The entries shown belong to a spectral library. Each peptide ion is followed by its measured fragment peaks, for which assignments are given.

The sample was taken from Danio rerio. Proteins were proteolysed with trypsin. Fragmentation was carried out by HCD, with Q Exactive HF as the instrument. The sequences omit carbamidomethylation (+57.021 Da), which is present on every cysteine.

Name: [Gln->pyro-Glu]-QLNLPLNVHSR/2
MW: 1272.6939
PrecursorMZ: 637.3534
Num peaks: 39
110.072 15 Imm-H
120.081 19
129.103 21
130.065 5
130.086 5
133.042 4
136.076 13
143.118 5
147.113 17
159.093 8
159.113 4
173.128 5
175.119 13 y1
183.150 7
200.140 6
201.124 4
215.141 10
221.128 8
224.728 4
225.124 10 b2
243.134 9
251.821 4
262.152 5 y2
301.447 6
335.714 4
339.167 76 b3
377.458 5
399.209 8 y3
411.733 15 y7(2+)
422.325 4
452.252 6 b4
498.279 6 y4
612.321 12 y5
684.070 5
709.757 5
719.756 4
725.406 9 y6
805.429 7 y7-17
822.461 100 y7
Certainty: 99%

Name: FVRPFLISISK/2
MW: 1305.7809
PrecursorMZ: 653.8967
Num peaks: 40
110.072 24
120.081 45 Imm-F
129.066 36
129.103 73 y1-18
130.087 25 y1-17
136.076 100
147.077 15
147.113 59 y1
158.092 16
159.092 26
173.129 40
186.088 16
201.124 61
216.134 15 y2-18
218.150 16
234.146 72 y2
240.098 75
258.110 14
260.197 14
273.134 16
311.136 19
381.226 20
402.274 14
426.161 29
480.789 15 b8(2+)
531.316 20
644.400 30
675.347 15
715.439 35
760.457 26 b6
775.437 13
862.504 18
873.541 27 b7
942.556 18 b8-18
960.567 40 b8
977.523 21
1045.660 35 a9
1048.564 27
1073.653 33 b9
1160.680 16 b10
Certainty: 99%

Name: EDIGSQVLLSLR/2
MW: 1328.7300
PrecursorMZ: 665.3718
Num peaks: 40
110.072 12
120.081 30
129.103 13
136.076 100
147.113 15
167.094 12
175.120 26 y1
195.089 15
200.140 25
201.124 8
212.103 17
222.088 9
223.109 12
228.135 15
230.114 11
237.123 9
239.114 37
244.166 14
245.077 28 b2
283.145 9
288.204 32 y2
312.155 8
375.237 18 y3
387.870 64
417.246 12
429.879 18
474.902 32
488.322 18 y4
564.317 51
601.404 31 y5
700.474 23 y6
828.406 38
829.422 8
887.465 8
913.512 11
915.464 14
915.569 12 y8
972.585 55 y9
987.583 10
988.601 14
Certainty: 99%

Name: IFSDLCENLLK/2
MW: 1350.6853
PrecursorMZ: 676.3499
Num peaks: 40
110.072 46
120.081 100 Imm-F
129.103 37 y1-18
130.087 15 y1-17
136.076 31
147.113 29 y1
159.092 15
166.062 8
173.129 14
175.120 13
181.110 8
192.077 12
199.181 8
201.124 16
209.104 38
212.796 31
215.139 8
216.098 8
233.166 81 a2
261.160 27 b2
266.162 8
284.172 11
308.174 8
347.229 8
465.283 14
487.323 8 y4
512.284 9
616.372 9 y5
670.352 13
698.360 11
776.397 24 y6
783.441 11
799.412 10
832.350 9
854.474 16
865.458 9
889.485 24 y7
1004.514 21 y8
1091.543 92 y9
1238.606 27 y10
Certainty: 99%

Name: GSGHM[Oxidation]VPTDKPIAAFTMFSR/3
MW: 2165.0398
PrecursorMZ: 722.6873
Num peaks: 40
110.072 19 Imm-H
120.081 34 Imm-F
129.103 64
136.076 18
155.082 22
175.119 17 y1
183.150 37
201.124 13
226.119 14
244.131 14 DK internal
265.118 17
282.183 14 PIA internal
301.453 16
311.148 11
442.231 19 PTDK internal
486.178 16 b5
521.248 26 b6-64
562.264 11 b11(2+)
570.799 24 y10(2+)
585.248 57 b6
641.307 30 y5
658.349 12
669.884 18
701.684 13
713.850 21
788.384 50 y6
791.414 18 y14(2+)
791.909 20 y14(2+)+i
834.373 11 b9-64
840.936 12 y15(2+)
849.441 14
850.451 15
859.413 50 y7
898.378 22 b9
930.452 100 y8
979.508 17
1043.532 20 y9
1080.534 15
1140.589 82 y10
1151.574 15
Certainty: 99%